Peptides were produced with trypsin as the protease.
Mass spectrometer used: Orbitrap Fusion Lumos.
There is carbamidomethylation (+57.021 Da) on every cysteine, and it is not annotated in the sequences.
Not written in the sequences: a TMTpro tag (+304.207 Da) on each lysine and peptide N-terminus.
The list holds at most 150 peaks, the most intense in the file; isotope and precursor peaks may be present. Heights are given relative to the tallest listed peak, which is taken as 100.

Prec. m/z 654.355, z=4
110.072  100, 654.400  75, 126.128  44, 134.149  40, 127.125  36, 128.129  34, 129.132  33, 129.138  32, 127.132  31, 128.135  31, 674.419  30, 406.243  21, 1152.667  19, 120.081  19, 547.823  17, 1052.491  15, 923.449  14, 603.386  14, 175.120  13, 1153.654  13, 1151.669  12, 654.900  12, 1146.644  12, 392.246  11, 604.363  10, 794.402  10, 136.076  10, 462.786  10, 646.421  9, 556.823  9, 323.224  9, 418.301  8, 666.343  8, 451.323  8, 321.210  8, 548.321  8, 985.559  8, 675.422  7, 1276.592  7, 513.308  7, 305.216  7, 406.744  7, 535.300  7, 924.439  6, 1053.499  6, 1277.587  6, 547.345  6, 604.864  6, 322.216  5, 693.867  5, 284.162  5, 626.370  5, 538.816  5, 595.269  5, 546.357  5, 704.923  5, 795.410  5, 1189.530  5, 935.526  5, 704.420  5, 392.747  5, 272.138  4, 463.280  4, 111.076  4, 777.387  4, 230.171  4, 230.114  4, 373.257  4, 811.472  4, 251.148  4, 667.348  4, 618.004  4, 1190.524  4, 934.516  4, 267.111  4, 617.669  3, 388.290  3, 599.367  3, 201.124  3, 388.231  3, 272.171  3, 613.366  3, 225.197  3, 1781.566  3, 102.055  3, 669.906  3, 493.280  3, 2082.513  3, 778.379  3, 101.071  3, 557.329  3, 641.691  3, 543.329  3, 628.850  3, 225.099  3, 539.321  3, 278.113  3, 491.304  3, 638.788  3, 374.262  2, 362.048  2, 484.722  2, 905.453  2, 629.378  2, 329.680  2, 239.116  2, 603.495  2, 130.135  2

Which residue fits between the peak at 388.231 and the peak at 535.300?
Taking the difference yields 147.069, in agreement with phenylalanine (F), residue mass 147.068.

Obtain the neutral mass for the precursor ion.
2613.391 Da. Working: subtract the proton mass 1.00728 from the m/z, then multiply by 4.

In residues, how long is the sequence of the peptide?
20 residues in total.

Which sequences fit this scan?
LQGAHLTSILSHEEQMFVNR (99%)

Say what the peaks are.
mz,ion
110.072,imm. H
126.128,reporter ion
134.149,reporter ion
127.125,reporter ion
128.129,reporter ion
129.132,reporter ion
129.138,reporter ion
127.132,reporter ion
128.135,reporter ion
674.419,b4
406.243,b5²⁺
120.081,imm. F
547.823,b8-H2O²⁺
1052.491,y8
923.449,y7
603.386,b3
175.120,y1
604.363,b9-H2O²⁺
794.402,y6
462.786,b6²⁺
646.421,a4
556.823,b8²⁺
418.301,b1
666.343,y5
548.321,b8-H2O²⁺ isotope
675.422,b4 isotope
1276.592,y10
513.308,b7²⁺
305.216,whole tag
406.744,b5²⁺ isotope
535.300,y4
1053.499,y8 isotope
1277.587,y10 isotope
604.864,b9-H2O²⁺ isotope
595.269,y9²⁺
546.357,b2
704.923,b11-NH3²⁺
795.410,y6 isotope
1189.530,y9
704.420,b11-H2O²⁺
272.138,y2-NH3
111.076,imm. H isotope
777.387,y6-NH3
811.472,b5
667.348,y5 isotope
1190.524,y9 isotope
267.111,internal HE
201.124,internal SI
388.231,y3
613.366,b9²⁺
102.055,imm. E
669.906,b10²⁺
101.071,imm. Q
557.329,b8²⁺ isotope
225.099,internal SH
638.788,y10²⁺
239.116,internal HE-CO
130.135,reporter ion

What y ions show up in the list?
y1, y3, y4, y5, y6, y7, y8, y9 and y10.